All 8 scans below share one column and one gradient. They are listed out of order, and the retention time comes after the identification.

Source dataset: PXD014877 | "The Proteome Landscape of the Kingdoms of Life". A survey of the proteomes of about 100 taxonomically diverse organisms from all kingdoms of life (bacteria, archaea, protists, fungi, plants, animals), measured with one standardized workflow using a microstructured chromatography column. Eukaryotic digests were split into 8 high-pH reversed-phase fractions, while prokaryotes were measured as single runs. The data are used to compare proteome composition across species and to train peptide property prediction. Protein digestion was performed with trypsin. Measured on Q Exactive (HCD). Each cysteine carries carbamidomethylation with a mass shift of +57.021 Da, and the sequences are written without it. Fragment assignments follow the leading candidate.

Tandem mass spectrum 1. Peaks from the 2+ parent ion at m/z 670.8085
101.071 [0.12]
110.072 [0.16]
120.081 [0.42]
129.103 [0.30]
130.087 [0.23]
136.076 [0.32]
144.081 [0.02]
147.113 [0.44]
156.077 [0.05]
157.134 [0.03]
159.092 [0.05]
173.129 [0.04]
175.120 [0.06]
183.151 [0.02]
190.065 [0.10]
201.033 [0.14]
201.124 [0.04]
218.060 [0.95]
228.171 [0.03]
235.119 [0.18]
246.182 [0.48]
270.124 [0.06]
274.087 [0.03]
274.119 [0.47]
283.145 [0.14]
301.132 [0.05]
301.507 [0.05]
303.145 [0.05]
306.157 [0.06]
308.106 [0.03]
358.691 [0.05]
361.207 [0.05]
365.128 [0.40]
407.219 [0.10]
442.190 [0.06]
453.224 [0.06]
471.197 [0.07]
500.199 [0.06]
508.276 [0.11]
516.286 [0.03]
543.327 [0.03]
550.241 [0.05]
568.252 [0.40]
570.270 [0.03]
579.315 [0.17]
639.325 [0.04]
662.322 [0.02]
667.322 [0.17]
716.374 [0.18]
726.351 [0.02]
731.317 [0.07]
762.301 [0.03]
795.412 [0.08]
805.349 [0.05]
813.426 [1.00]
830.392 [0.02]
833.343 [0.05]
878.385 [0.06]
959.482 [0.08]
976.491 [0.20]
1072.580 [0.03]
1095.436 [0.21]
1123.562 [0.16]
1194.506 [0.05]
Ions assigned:
ion	m/z
y1 +K	147.11
y2 +V	246.18
y3 +D	361.21
y4 +F	508.28
y5 +A	579.32
y6 +H	716.37
y6^2	358.69
y7 +P	813.43
y7^2	407.22
y8 +Y	976.49
y9 +F	1123.56
b2 +GC	218.06
b3 +F	365.13
b6 +YPH	762.30
b7 +A	833.34
b9 +FD	1095.44
b10 +V	1194.51
y1-H2O	129.10
y1-NH3	130.09
y2-H2O	228.17
y7-H2O	795.41
a2	190.07
a7	805.35
int PH	235.12
int PHA	306.16
int CF	308.11
int PHAF	453.22
int HAFD	471.20
int PHAFD	568.25
int PHAFDV	667.32
imm(H)	110.07
imm(F)	120.08
imm(Y)	136.08
Top hit: GCFYPHAFDVK - 99%
RT (min): 97.3

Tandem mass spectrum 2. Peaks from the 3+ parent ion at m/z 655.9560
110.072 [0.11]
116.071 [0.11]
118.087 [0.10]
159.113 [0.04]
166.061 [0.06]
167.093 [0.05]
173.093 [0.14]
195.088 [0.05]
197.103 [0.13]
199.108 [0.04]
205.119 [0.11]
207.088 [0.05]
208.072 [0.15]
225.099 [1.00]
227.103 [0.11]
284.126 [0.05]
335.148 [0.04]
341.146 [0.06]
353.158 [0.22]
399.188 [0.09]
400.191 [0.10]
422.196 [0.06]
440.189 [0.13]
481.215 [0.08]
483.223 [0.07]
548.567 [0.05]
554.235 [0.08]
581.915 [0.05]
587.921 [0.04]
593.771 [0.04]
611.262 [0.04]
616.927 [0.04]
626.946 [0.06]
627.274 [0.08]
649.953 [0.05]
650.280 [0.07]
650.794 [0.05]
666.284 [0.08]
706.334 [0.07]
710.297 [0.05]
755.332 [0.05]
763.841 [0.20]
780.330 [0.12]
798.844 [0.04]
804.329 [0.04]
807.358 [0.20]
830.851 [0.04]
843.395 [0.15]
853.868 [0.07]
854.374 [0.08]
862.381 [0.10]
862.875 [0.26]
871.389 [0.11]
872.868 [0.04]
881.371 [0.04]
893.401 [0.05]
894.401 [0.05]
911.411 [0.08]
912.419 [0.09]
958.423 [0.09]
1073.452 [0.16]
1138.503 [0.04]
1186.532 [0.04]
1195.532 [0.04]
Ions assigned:
ion	m/z
y1 +V	118.09
y2 +S	205.12
y6	706.33
y7 +H	843.40
y8 +D	958.42
y9 +D	1073.45
y10 +L	1186.53
y10^2	593.77
y11^2 +N	650.79
y13^2 +PE	763.84
y14^2 +S	807.36
y15^2 +Q	871.39
y16^3 +H	626.95
b2 +SH	225.10
b3 +Q	353.16
b4 +S	440.19
b6 +PE	666.28
b7 +N	780.33
b14^2	830.85
b15^2 +T	881.37
y13-NH3^2	755.33
y14-NH3^2	798.84
y15-H2O^2	862.38
y15-NH3^2	862.88
b2-H2O	207.09
b3-H2O	335.15
b15-NH3^2	872.87
a2	197.10
parent-H2O^3	649.95
parent-NH3^3	650.28
int PE-CO	199.11
int PE	227.10
int PEN	341.15
imm(H)	110.07
y16^3+i	627.27
Top hit: SHQSPENLDDHREDTSV - 99%
RT (min): 45.2

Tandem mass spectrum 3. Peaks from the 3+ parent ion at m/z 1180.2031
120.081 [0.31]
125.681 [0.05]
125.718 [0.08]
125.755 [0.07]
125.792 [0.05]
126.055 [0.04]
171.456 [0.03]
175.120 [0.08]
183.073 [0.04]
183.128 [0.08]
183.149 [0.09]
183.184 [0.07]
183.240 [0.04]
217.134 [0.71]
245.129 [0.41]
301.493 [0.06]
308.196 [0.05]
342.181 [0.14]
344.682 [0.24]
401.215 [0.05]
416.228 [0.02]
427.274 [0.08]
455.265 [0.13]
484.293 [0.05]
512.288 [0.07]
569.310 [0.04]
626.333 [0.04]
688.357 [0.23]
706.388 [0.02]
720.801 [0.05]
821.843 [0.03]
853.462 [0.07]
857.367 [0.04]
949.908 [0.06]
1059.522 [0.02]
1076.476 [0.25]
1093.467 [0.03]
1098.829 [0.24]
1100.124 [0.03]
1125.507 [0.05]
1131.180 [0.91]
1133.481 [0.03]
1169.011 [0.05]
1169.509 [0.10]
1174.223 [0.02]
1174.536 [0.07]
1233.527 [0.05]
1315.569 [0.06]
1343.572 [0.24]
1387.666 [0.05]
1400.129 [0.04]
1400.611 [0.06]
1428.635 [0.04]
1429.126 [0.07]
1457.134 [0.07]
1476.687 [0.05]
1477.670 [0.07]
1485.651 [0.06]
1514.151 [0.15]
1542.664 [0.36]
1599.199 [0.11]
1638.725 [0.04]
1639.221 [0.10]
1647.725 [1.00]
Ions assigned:
ion	m/z
y1 +R	175.12
y3 +PE	401.22
y5 +MR	688.36
y5^2	344.68
y13^2	720.80
y15^2 +AM	821.84
y16^2 +A	857.37
y18^2 +GQ	949.91
y21^2 +PGV	1076.48
y22^2 +N	1133.48
y23^2 +A	1169.01
y24^2 +E	1233.53
y26^2 +GY	1343.57
y27^2 +I	1400.13
y28^2 +G	1428.64
y29^2 +G	1457.13
y30^2 +G	1485.65
y31^2 +G	1514.15
y32^2 +G	1542.66
y33^2 +L	1599.20
y34^2 +P	1647.73
y34^3	1098.83
y35^3 +P	1131.18
b2 +FP	245.13
b3 +P	342.18
b4 +L	455.27
b5 +G	512.29
b6 +G	569.31
b7 +G	626.33
b10 +GGI	853.46
b15	1387.67
y34-H2O^2	1638.73
y34-NH3^2	1639.22
a2	217.13
a4	427.27
a5	484.29
parent-H2O^3	1174.22
parent-NH3^3	1174.54
int PPL	308.20
imm(F)	120.08
y23^2+i	1169.51
y28^2+i	1429.13
Top hit: FPPLGGGGGIGYEANPGVGQAAMSGSMMGSDMRPER - 98%
RT (min): 157.1

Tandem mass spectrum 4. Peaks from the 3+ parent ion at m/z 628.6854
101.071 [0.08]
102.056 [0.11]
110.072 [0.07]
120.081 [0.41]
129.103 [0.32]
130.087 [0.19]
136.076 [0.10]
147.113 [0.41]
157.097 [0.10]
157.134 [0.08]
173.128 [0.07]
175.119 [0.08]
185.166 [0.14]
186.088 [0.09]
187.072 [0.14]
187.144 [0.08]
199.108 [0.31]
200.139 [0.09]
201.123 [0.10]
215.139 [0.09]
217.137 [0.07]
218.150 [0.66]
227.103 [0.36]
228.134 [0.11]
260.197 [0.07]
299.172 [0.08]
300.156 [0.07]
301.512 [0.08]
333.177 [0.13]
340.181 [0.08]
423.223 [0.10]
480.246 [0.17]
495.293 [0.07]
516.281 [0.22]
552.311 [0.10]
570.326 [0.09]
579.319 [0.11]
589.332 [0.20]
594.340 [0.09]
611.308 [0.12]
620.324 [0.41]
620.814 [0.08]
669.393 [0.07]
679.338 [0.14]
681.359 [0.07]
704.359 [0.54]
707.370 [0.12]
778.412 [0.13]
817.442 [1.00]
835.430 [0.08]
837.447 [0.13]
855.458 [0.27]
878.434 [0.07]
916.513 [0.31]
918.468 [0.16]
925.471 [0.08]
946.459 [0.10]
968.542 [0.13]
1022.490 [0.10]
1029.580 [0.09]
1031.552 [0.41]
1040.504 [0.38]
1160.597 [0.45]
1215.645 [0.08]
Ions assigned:
ion	m/z
y1 +K	147.11
y2 +I	260.20
y5 +NNT	589.33
y6 +D	704.36
y7 +L	817.44
y8 +V	916.51
b2 +VG	157.10
b3 +A	228.13
b4 +A	299.17
b7 +LTG	570.33
b8 +V	669.39
b10 +GE	855.46
b11 +L	968.54
y1-NH3	130.09
b6-H2O	495.29
b7-H2O	552.31
b10-H2O	837.45
a2	129.10
a3	200.14
int GEL	300.16
imm(E)	102.06
Top hit: VGAALTGVGELVLDNNTIK - 99%
RT (min): 168.4

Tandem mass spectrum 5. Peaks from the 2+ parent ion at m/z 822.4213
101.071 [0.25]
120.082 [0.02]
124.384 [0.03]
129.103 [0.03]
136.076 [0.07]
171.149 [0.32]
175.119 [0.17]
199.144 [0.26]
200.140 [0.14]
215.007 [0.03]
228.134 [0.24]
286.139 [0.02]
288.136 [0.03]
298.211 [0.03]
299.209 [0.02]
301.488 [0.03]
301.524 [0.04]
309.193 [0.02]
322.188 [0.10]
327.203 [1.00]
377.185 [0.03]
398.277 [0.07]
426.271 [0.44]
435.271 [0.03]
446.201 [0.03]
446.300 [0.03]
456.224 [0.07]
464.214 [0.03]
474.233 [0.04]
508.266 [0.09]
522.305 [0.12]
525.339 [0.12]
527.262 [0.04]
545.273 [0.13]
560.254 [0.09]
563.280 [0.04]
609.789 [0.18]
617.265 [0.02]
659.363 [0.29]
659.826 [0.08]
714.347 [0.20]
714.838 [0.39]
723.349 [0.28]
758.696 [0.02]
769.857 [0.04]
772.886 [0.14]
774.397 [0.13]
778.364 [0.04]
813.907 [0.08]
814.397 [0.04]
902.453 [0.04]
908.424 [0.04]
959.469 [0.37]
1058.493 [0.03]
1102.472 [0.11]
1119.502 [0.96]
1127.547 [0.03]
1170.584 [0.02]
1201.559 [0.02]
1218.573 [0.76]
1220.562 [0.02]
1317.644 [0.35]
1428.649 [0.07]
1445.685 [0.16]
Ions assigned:
ion	m/z
y1 +R	175.12
y2 +F	322.19
y3 +L	435.27
y4 +S	522.31
y5 +H	659.36
y6 +D	774.40
y7 +Q	902.45
y8 +G	959.47
y9 +C	1119.50
y9^2	560.25
y10 +V	1218.57
y10^2	609.79
y11 +V	1317.64
y12 +Q	1445.69
y12^2	723.35
y13^2 +V	772.89
b2 +VV	199.14
b3 +Q	327.20
b4 +V	426.27
b5 +V	525.34
y9-NH3	1102.47
y12-H2O^2	714.35
y12-NH3^2	714.84
b3-H2O	309.19
a2	171.15
a3	299.21
a4	398.28
parent-NH3^2	813.91
int VQ-CO	200.14
int VQ	228.13
imm(Q)	101.07
imm(F)	120.08
Top hit: VVQVVCGQDHSLFR - 99%
RT (min): 96.6

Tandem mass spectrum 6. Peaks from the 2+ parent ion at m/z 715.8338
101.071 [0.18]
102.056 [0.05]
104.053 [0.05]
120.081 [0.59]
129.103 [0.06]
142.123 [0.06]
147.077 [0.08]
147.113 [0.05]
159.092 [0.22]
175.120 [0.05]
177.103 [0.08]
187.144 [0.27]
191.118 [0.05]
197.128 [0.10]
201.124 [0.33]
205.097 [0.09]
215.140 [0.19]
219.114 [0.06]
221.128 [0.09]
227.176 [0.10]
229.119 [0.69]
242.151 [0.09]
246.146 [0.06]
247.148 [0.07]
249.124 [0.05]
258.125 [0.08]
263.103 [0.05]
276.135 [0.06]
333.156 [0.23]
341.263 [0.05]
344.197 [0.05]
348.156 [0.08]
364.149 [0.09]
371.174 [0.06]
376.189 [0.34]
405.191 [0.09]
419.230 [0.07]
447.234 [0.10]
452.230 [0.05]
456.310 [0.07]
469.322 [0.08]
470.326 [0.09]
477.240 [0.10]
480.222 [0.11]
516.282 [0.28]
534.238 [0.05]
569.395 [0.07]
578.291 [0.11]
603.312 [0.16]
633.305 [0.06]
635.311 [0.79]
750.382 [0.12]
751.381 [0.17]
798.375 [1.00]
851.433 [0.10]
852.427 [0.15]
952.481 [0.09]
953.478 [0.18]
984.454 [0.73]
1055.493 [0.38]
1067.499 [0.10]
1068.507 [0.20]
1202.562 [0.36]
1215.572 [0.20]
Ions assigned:
ion	m/z
y1 +R	175.12
y4 +TSN	477.24
y5 +T	578.29
y6 +G	635.31
y7 +Y	798.38
y8 +W	984.45
y10 +FA	1202.56
b2 +VE	229.12
b3 +F	376.19
b5 +AW	633.31
b9	1055.49
a2	201.12
int FA-CO	191.12
int FA	219.11
int AW	258.13
int EFA	348.16
int FAW	405.19
int EFAW	534.24
imm(E)	102.06
imm(F)	120.08
imm(W)	159.09
Top hit: VEFAWYGTTSNR - 90%
Another precursor seems to contribute: LTFDTTFSPNTGK/2 at m/z 714.85, with y1 147.11, b2 215.14, y5 516.28, y6 603.31, y7 750.38, y8 851.43, y9 952.48, y10 1067.50
RT (min): 114.1

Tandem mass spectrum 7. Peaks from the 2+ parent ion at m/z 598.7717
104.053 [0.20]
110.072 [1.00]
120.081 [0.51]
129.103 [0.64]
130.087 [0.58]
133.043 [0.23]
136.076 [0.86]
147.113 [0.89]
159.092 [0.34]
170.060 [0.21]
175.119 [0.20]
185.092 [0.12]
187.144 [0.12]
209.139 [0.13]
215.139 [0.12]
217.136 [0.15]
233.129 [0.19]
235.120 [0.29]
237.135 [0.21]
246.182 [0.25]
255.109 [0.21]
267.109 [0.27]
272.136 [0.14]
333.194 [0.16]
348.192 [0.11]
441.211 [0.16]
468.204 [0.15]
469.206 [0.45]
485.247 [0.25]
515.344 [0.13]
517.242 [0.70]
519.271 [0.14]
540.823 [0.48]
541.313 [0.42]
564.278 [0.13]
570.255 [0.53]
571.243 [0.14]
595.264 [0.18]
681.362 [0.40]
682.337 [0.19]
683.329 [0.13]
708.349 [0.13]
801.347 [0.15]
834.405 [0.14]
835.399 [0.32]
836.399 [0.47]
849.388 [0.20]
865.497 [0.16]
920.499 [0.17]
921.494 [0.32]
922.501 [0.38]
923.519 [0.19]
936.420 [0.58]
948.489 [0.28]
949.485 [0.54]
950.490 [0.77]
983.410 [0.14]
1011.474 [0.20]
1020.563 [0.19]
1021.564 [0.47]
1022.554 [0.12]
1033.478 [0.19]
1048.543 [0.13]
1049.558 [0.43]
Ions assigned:
ion	m/z
y1 +K	147.11
y2 +W	333.19
y3 +W	519.27
y6 +NSE	849.39
y7 +S	936.42
y8 +P	1033.48
y8^2	517.24
y1-H2O	129.10
y1-NH3	130.09
a2	233.13
imm(Y)	136.08
imm(W)	159.09
Top hit: YPSNSEWWK - 99%
RT (min): 92.8

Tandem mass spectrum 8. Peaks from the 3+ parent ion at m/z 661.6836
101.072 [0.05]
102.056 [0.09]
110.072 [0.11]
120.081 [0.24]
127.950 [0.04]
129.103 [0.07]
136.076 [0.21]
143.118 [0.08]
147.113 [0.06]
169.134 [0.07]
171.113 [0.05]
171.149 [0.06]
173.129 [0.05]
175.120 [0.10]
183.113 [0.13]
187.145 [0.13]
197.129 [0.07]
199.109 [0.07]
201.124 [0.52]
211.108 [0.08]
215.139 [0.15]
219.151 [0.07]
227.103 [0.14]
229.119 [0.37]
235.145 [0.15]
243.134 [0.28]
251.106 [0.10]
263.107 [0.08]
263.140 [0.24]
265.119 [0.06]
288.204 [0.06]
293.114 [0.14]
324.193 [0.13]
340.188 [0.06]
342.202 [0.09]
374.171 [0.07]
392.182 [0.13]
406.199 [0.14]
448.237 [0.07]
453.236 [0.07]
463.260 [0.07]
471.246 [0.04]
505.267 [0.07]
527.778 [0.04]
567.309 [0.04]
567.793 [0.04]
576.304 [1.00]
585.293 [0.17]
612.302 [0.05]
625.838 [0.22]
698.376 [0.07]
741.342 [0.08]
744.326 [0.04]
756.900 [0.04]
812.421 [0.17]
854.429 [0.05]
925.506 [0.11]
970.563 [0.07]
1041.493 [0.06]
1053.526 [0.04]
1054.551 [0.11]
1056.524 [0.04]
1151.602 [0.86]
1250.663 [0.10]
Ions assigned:
ion	m/z
y1 +R	175.12
y2 +L	288.20
y3 +C	448.24
y4 +H	585.29
y5 +I	698.38
y6 +N	812.42
y7 +L	925.51
y7^2	463.26
y8 +E	1054.55
y8^2	527.78
y9 +P	1151.60
y9^2	576.30
y10 +V	1250.66
y10^2	625.84
y12^2 +YV	756.90
b2 +EV	229.12
b3 +L	342.20
b4 +E	471.25
y9-NH3^2	567.79
b2-H2O	211.11
b3-H2O	324.19
b4-H2O	453.24
a1	102.06
a2	201.12
int VP-CO	169.13
int VP	197.13
int PE-CO	199.11
int LE-CO	215.14
int PE	227.10
int YV-CO	235.15
int LE	243.13
int YV	263.14
int EY-CO	265.12
int EY	293.11
int PEL	340.19
int EYV-H2O	374.17
int EYV	392.18
int LEY	406.20
int VLEY	505.27
imm(H)	110.07
imm(Y)	136.08
Top hit: EVLEYVVPELNIHCLR - 99%
RT (min): 170.9